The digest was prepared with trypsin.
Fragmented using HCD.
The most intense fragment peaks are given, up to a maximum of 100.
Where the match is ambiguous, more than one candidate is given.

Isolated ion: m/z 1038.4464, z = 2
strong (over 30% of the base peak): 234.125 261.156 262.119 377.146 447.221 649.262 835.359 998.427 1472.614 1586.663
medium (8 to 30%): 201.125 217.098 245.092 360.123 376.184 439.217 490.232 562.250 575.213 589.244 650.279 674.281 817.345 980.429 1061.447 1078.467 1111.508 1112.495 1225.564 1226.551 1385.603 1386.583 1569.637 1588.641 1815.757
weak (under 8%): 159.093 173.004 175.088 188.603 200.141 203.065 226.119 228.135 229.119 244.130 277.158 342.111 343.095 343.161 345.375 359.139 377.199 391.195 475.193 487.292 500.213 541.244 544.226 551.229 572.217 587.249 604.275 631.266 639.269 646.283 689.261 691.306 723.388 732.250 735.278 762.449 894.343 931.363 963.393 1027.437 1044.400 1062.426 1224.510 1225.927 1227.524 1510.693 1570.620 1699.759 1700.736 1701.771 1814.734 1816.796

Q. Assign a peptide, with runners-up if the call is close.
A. NFDLNSC[+57.0215]NLYWSDADNK, near certain, 99%

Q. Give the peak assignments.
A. 261.16 is y2, 376.18 is y3, 447.22 is y4, 562.25 is y5, 835.36 is y7, 998.43 is y8, 1111.51 is y9, 1225.56 is y10, 1472.61 is y12, 1586.66 is y13, 1699.76 is y14, 262.12 is b2, 377.15 is b3, 490.23 is b4, 604.28 is b5, 691.31 is b6, 1078.47 is b9, 1815.76 is b15, 244.13 is y2-NH3, 631.27 is y6-H2O, 817.35 is y7-H2O, 1569.64 is y13-NH3, 245.09 is b2-NH3, 359.14 is b3-H2O, 360.12 is b3-NH3, 587.25 is b5-NH3, 674.28 is b6-NH3, 1061.45 is b9-NH3, 1224.51 is b10-NH3, 234.13 is a2, 200.14 is internal-LN-CO, 201.13 is internal-DL-CO, 203.07 is internal-SD, 228.14 is internal-LN, 229.12 is internal-DL, 277.16 is internal-LY, 343.16 is internal-DLN, 551.23 is internal-C[+57.0215]NLY, 159.09 is imm(W)

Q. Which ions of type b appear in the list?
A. b2, b3, b4, b5, b6, b9 and b15.

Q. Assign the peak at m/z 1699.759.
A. The ion y14 gives the peak at m/z 1699.759; it corresponds to the last 14 residues (LNSCNLYWSDADNK), charge 1+.